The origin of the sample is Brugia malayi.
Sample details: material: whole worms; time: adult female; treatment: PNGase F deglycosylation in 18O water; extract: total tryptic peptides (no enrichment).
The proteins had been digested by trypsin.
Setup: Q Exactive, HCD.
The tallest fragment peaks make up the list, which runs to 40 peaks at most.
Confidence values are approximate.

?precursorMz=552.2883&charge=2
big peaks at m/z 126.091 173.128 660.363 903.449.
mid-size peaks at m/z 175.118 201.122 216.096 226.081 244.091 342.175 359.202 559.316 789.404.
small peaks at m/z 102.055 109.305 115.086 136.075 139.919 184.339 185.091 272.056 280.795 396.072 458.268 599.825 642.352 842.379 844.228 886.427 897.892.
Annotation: 175.118 is y1 +R, 359.202 is y3 +PS, 458.268 is y4 +V, 559.316 is y5 +T, 660.363 is y6 +T, 789.404 is y7 +E, 903.449 is y8 +N, 201.122 is b2 +SI, 342.175 is y3-NH3, 642.352 is y6-H2O, 886.427 is y8-NH3, 173.128 is a2, 185.091 is PS internal, 216.096 is NE-CO internal, 226.081 is NE-H2O internal, 244.091 is NE internal, 102.055 is E immonium
Top hit: SINETTVPSR [0.99]
Mods: none
Elemental formula: C45H78N14O18
Calculated monoisotopic mass: 1102.5619 Da
Mass error: +0.2 ppm
Precursor neutral mass: 1102.562 Da
Residues the ladder does not order: S1-I2, P8-S9